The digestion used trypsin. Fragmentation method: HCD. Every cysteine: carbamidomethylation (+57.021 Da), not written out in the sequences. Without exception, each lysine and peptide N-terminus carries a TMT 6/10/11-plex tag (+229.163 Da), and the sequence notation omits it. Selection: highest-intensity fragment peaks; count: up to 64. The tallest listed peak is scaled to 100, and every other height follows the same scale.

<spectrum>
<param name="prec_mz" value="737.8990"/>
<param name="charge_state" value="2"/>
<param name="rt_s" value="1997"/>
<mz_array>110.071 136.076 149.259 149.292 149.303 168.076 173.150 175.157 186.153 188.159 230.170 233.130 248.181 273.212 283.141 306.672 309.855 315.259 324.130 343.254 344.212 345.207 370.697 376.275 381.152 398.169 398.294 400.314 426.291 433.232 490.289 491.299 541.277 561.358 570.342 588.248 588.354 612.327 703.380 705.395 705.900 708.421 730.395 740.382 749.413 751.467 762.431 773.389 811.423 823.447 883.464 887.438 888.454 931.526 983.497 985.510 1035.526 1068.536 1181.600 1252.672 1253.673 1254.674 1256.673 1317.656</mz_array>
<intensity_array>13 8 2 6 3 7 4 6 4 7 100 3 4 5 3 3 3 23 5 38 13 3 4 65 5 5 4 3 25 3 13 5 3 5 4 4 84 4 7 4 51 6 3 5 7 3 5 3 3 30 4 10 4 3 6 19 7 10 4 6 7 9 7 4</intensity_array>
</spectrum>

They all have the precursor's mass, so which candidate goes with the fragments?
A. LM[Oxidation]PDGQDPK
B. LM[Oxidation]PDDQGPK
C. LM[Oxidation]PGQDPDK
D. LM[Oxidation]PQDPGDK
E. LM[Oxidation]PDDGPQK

C - LM[Oxidation]PGQDPDK.

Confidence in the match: near certain
What each peak is:
| m/z | ion |
|---|---|
| 230.170 | intact tag |
| 283.141 | int PGQ |
| 315.259 | a1 |
| 343.254 | b1 |
| 376.275 | y1 |
| 426.291 | b2-CH4SO |
| 490.289 | b2 |
| 491.299 | y2 |
| 570.342 | y3-H2O |
| 588.354 | y3 |
| 703.380 | y4 |
| 705.900 | parent-CH4SO++ |
| 708.421 | b5-CH4SO |
| 823.447 | b6-CH4SO |
| 887.438 | b6 |
| 888.454 | y6 |
| 985.510 | y7 |
| 1035.526 | b8-CH4SO |